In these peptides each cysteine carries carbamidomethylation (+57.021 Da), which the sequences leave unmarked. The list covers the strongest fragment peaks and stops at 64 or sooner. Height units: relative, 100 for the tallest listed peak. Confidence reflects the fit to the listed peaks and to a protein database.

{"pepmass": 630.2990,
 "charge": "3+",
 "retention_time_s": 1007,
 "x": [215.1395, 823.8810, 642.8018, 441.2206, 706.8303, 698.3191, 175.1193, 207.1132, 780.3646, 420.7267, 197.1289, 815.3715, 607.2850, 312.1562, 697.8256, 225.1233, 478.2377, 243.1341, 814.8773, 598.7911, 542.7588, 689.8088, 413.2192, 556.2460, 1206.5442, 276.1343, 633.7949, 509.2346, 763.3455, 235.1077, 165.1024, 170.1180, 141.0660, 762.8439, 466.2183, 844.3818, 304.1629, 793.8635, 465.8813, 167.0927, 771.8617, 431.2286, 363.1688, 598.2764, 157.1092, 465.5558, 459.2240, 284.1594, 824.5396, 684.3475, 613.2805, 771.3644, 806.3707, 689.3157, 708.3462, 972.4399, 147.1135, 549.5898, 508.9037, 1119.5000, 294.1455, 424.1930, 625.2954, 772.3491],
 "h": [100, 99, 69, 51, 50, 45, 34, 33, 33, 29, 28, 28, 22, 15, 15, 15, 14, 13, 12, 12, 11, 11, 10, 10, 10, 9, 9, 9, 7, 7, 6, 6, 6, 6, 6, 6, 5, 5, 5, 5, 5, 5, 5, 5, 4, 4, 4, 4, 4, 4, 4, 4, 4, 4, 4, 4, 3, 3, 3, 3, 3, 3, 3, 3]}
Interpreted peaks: 175.1193 is y(1) +R, 304.1629 is y(2) +E, 441.2206 is y(3) +H, 556.2460 is y(4) +N[Deamidated], 684.3475 is y(5) +K, 420.7267 is y(6)^2 +R, 478.2377 is y(7)^2 +D, 542.7588 is y(8)^2 +E, 607.2850 is y(9)^2 +E, 642.8018 is y(10)^2 +A, 706.8303 is y(11)^2 +Q, 780.3646 is y(12)^2 +F, 823.8810 is y(13)^2 +S, 549.5898 is y(13)^3, 243.1341 is b(2) +EL, 157.1092 is y(1)-H2O, 424.1930 is y(3)-NH3, 598.2764 is y(9)-H2O^2, 633.7949 is y(10)-H2O^2, 697.8256 is y(11)-H2O^2, 698.3191 is y(11)-NH3^2, 771.3644 is y(12)-H2O^2, 814.8773 is y(13)-H2O^2, 815.3715 is y(13)-NH3^2, 225.1233 is b(2)-H2O, 312.1562 is b(3)-H2O, 459.2240 is b(4)-H2O, 215.1395 is a(2), 207.1132 is internal SF-CO, 235.1077 is internal SF, 276.1343 is internal FQ, 363.1688 is internal SFQ, 771.8617 is y(12)-H2O^2 isotope
Suggested sequence: ELSFQAEEDRKN[Deamidated]HER - confident
Modifications: deamidation on N12
Elemental formula: C78H121N25O30
Monoisotopic mass: 1887.8711 Da
Explained intensity: 80%
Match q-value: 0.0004
Neutral mass: 1887.875 Da

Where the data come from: Conditions of this sample: material: dried whole insect powder. Cleaved with trypsin. Measurements were performed with Q Exactive HF as the instrument.